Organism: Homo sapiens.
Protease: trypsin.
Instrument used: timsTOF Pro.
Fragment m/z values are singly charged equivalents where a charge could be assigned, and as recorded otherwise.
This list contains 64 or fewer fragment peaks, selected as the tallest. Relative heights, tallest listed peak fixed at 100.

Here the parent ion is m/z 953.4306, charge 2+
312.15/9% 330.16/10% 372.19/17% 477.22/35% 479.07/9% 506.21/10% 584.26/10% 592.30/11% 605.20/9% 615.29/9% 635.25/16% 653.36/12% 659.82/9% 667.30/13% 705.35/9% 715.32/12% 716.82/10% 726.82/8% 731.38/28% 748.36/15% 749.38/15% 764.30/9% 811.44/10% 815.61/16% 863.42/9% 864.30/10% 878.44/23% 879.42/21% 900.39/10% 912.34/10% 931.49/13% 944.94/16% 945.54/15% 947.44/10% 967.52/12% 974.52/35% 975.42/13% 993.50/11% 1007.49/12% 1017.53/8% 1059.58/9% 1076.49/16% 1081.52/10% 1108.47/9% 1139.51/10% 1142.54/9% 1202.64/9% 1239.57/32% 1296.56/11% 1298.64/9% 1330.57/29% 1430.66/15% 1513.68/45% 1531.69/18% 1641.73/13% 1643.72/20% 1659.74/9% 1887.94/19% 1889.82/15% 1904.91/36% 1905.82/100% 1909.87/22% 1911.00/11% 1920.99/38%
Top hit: VHSPSGALEEC(+57.02)YVTEID
Conf.: good, 90%
Alternatives: n/a
Chemical formula: C81H124N20O31S
Calculated monoisotopic mass: 1904.8462 Da
Matched intensity: 18%
Backbone bonds with an ion: 7 of 16
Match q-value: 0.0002
Protein: Filamin-A (FLNA, P21333)
Position in protein: 2368-2384
Precursor neutral mass: 1904.847 Da
Residues the ladder does not order: V1-L8, T14-E15, I16-D17
Peak annotations: y4 = 477.22 | b11^2+ = 584.26 | b13^2+ = 715.32 | b8-H2O = 731.38 | b8 = 749.38 | b9 = 878.44 | b10 = 1007.49 | b12 = 1330.57 | b15-H2O = 1641.73 | b15 = 1659.74